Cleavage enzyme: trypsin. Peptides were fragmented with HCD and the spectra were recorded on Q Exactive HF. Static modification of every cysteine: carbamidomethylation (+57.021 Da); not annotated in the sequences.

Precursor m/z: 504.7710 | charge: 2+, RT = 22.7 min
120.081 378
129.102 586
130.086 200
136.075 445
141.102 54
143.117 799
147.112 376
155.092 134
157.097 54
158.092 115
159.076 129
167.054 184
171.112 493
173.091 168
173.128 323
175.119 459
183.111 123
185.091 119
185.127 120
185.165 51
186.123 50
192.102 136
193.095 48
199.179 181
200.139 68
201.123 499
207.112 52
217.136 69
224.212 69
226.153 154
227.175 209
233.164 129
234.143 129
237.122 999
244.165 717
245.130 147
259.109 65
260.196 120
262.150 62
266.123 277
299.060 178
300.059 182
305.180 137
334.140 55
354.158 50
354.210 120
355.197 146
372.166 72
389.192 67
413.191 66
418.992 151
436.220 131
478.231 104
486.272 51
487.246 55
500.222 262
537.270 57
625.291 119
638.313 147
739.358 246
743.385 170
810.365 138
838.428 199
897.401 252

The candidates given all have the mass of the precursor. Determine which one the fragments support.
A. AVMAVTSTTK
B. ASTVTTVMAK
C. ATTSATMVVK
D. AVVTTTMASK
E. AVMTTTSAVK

D
Counting the matched b and y ions gives 3 for A, 2 for B, 2 for C, 9 for D and 3 for E.

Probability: 0.99
Fragment ions: 147.112 [y1 +K]; 234.143 [y2 +S]; 305.180 [y3 +A]; 436.220 [y4 +M]; 537.270 [y5 +T]; 638.313 [y6 +T]; 739.358 [y7 +T]; 838.428 [y8 +V]; 171.112 [b2 +AV]; 129.102 [y1-18]; 130.086 [y1-17]; 143.117 [a2]; 334.140 [internal TTM]